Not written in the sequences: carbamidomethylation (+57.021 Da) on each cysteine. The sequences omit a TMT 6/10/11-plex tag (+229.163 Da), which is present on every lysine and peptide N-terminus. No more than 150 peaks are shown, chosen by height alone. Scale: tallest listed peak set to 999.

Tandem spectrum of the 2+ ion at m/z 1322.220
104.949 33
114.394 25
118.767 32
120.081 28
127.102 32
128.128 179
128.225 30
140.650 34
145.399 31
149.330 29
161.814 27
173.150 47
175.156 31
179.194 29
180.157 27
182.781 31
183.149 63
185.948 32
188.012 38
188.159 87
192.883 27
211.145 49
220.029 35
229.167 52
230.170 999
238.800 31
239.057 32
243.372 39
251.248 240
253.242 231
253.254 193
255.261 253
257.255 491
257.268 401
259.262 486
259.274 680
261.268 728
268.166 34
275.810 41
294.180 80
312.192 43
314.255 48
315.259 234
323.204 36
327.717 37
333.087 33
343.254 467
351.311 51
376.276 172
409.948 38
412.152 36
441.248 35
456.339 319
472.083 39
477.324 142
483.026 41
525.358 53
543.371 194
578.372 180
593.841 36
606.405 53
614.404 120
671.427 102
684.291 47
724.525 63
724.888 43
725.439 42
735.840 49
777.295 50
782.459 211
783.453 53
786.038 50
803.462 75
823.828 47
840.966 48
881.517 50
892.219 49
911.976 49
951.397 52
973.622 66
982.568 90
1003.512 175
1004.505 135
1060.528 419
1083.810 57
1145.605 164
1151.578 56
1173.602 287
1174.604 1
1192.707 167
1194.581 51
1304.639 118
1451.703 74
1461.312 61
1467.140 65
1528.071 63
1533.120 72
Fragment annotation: 376.276 y1 | 477.324 y2 | 578.372 y3 | 725.439 y4 | 782.459 y5 | 881.517 y6 | 982.568 y7 | 1192.707 y9 | 343.254 b1 | 456.339 b2 | 543.371 b3 | 614.404 b4 | 671.427 b5 | 1003.512 b8 | 1060.528 b9 | 1173.602 b10 | 1304.639 b11 | 1451.703 b12 | 783.453 y12-H2O++ | 525.358 b3-H2O | 315.259 a1 | 294.180 int(PIT-H2O) | 312.192 int(PIT) | 333.087 int(CGD) | 120.081 immonium F | 230.170 tag ion | 128.128 reporter | 1174.604 b10 isotope
Best hit: ILSAGCGDGIMFPITVGFTTK
Estimated probability: 99%
Elemental formula: C114[13C]8H197N25[15N]2O33S2
Calculated mass: 2642.4218 Da
Bonds covered: 17 of 20
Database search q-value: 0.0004
Protein: Vitelline envelope sperm lysin receptor C-terminal domain-containing protein (MGAL_10B065699, A0A8B6EYP3)
Taxon: Mytilus galloprovincialis

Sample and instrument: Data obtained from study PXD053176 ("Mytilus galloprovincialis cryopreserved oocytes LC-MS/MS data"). Sampled organism(s): Mytilus galloprovincialis. Sample details: material: oocytes; multiplexed conditions: seawater control, DMSO 1.5 M, ethylene glycol 1.5 M, each cryoprotectant with flash freezing or monitored slow freezing; fraction: 8. Protease for the digest: trypsin. MS instrument: LTQ Orbitrap Elite.